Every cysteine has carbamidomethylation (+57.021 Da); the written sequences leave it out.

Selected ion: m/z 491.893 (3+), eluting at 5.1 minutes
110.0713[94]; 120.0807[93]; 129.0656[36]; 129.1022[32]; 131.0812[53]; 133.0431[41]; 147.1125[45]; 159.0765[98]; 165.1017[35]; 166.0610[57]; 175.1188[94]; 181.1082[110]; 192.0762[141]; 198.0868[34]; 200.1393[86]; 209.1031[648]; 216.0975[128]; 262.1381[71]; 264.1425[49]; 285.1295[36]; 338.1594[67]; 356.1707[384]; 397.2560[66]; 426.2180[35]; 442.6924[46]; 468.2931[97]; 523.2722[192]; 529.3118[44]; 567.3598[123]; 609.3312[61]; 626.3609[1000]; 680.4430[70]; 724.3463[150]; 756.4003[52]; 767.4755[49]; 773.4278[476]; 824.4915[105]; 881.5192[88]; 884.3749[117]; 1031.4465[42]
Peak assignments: 175.1188 y1, 426.2180 y3, 523.2722 y4, 262.1381 y4++, 724.3463 y6, 884.3749 y7, 442.6924 y7++, 1031.4465 y8, 216.0975 b2, 198.0868 b2-H2O, 110.0713 imm H, 120.0807 imm F, 133.0431 imm C(cam)
Assignment: TNNIFCSNPNHR
How sure: almost certain
Lower-ranked matches: n/a
Modifications: only the fixed ones
Formula: C60H92N22O20S
Intensity explained: 22%
Backbone bonds with an ion: 7 of 11
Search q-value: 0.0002
Probable second peptide in the scan: TGGSLVAHIK/2 at m/z 491.79, with 147.1125 y1, 159.0765 b2, 397.2560 y3, 468.2931 y4, 567.3598 y5, 680.4430 y6, 767.4755 y7, 824.4915 y8, 881.5192 y9

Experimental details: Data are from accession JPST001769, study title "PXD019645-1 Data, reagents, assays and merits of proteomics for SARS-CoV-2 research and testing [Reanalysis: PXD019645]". Digestion protease: trypsin. Measurements were performed with Orbitrap Fusion Lumos as the instrument.